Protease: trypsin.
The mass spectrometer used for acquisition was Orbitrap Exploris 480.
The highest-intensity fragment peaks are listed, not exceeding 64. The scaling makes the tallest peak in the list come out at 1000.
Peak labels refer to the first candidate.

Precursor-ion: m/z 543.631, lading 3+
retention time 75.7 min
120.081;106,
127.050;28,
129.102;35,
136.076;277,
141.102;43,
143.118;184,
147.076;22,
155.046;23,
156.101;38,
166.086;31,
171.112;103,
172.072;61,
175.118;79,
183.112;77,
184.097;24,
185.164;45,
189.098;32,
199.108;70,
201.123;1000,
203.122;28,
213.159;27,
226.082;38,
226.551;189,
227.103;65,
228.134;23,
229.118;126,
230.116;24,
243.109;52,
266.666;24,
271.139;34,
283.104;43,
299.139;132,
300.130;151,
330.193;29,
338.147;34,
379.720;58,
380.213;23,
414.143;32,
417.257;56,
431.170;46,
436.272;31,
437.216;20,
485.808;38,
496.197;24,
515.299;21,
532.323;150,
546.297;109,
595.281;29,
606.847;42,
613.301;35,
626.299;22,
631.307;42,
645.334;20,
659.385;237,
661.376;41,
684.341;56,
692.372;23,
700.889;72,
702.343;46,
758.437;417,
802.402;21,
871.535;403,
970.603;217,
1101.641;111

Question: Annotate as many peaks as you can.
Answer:
175.118	y1
417.257	y3
546.297	y4
659.385	y5
330.193	y5^2+
871.535	y7
436.272	y7^2+
970.603	y8
485.808	y8^2+
1101.641	y9
700.889	y12^2+
229.118	b2
606.847	y10-NH3^2+
692.372	y12-NH3^2+
201.123	a2
143.118	internal LG-CO
171.112	internal LG
172.072	internal GN
185.164	internal VL-CO
213.159	internal VL
243.109	internal NQ
300.130	internal GNQ
431.170	internal GNQM

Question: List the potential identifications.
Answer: DLGNQMVLVLENKR
How sure: 99%

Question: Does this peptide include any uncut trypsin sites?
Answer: 1 missed, following K13.

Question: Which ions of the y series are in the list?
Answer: y1, y3, y4, y5, y7, y8, y9 and y12.

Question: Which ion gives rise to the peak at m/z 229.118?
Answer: That peak, m/z 229.118, is b2: the first 2 residues (DL), charge 1+.

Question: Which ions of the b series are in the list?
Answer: b2.